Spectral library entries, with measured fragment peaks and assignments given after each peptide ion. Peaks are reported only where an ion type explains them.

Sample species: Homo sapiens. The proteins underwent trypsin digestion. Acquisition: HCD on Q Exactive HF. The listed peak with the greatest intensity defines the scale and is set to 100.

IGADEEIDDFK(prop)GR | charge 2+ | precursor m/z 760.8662
120.081/16 (immonium F)
171.113/48 (b2)
175.119/59 (y1)
187.072/10 (internal AD)
232.141/30 (y2)
242.150/19 (b3)
244.092/23 (internal GAD)
245.077/21 (internal DE)
357.177/20 (b4)
373.138/11 (internal GADE)
374.118/17 (internal DEE)
416.263/16 (y3)
563.331/41 (y4)
678.358/41 (y5)
793.385/100 (y6)
906.468/87 (y7)
1017.511/11 (y8-18)
1035.512/61 (y8)
1164.558/35 (y9)
1279.583/29 (y10)
1350.628/11 (y11)
1407.641/33 (y12)
Assignment confidence: 90%